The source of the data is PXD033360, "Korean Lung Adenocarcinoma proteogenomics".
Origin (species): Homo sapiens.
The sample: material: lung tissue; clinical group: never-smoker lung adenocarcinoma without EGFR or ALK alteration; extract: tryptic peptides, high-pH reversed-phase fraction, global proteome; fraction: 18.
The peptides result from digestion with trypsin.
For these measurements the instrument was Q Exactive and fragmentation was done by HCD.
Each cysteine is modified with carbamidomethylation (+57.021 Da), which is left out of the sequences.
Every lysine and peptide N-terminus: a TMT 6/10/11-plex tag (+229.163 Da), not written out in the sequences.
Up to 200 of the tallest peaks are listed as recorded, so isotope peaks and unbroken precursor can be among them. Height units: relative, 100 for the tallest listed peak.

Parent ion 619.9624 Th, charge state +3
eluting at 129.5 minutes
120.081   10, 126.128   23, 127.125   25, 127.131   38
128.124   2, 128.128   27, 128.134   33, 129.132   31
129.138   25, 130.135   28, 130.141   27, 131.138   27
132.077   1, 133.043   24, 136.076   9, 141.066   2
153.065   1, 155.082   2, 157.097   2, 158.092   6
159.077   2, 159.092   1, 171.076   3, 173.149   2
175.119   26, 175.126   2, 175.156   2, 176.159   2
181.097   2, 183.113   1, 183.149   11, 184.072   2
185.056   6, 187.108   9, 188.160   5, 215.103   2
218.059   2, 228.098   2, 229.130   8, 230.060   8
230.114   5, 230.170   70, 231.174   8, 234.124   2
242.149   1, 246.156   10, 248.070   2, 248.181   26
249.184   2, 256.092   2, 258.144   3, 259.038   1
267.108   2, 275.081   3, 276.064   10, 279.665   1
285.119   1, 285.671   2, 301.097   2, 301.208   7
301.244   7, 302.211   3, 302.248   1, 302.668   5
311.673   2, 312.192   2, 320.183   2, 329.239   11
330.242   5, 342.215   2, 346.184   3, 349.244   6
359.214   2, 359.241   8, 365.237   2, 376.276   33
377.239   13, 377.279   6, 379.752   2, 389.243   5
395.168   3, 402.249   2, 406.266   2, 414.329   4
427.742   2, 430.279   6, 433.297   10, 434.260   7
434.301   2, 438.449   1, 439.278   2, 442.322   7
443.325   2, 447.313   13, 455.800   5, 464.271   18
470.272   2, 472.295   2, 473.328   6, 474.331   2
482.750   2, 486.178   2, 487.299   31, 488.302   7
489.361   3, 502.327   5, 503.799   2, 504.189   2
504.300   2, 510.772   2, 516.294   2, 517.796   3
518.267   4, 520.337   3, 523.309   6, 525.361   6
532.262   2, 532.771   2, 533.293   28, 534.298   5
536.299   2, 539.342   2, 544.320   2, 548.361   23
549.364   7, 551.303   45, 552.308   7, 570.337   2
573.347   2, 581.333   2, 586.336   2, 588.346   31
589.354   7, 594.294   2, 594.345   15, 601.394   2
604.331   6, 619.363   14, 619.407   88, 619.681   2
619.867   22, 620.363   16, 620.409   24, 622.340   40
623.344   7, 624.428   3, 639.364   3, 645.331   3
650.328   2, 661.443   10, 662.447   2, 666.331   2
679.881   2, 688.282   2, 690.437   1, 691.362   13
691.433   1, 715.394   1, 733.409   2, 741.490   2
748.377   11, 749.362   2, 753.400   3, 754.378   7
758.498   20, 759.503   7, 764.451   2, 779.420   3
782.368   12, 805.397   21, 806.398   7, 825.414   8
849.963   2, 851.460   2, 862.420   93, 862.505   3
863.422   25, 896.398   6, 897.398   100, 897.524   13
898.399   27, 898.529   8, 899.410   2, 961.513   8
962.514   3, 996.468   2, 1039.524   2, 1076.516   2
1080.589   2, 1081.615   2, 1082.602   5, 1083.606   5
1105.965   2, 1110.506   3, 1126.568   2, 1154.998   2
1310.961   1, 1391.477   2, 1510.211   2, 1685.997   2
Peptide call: FSSACDVGGCTGALAR
How sure: near certain
Mods: only the fixed ones
Chemical formula: C73[13C]4H125N22[15N]O26S2
Mass error: -3.1 ppm
Intensity explained: 61%
Bonds covered: 15 of 15
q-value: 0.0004
Protein: Probable bifunctional dTTP/UTP pyrophosphatase/methyltransferase protein (ASMTL, O95671)
Precursor neutral mass: 1856.865 Da
Assignments: b6 (897.398); y9 (862.420); intact tag (230.170); b3 (551.303); b4 (622.340); reporter ion (127.131); reporter ion (128.134); y5 (487.299); reporter ion (129.132); y6 (588.346); reporter ion (130.135); b3-H2O (533.293); b6 13C (898.399); reporter ion (130.141); reporter ion (131.138); reporter ion (128.128); y1 (175.119); y9 13C (863.422); reporter ion (129.138); reporter ion (127.125); immonium C(cam) (133.043); reporter ion (126.128); y8 (805.397); b2 (464.271); a4 (594.345); b1 (377.239); b5 (782.368); y7 (748.377); immonium F (120.081); y2 (246.156); internal CD (276.064); internal DV-CO (187.108); y3 (359.241); intact tag 13C (231.174); y2-NH3 (229.130); b4 13C (623.344); b3 13C (552.308); y8 13C (806.398); y6 13C (589.354); y5 13C (488.302); a5 (754.378); a1 (349.244); a3 (523.309); b4-H2O (604.331); y4 (430.279); y1-NH3 (158.092); b3-H2O 13C (534.298); internal TGA (230.114); b9 (1110.506); internal GGC (275.081); b6 13C2 (899.410); b7 (996.468); y3-NH3 (342.215); y11 (1076.516); internal DV (215.103); reporter ion (128.124); internal SA (159.077); y6-H2O (570.337); internal CD-CO (248.070); y6-H2O++ (285.671); internal SA-H2O (141.066); internal GC (218.059); internal VG (157.097); y5-NH3 (470.272); internal GAL (242.149)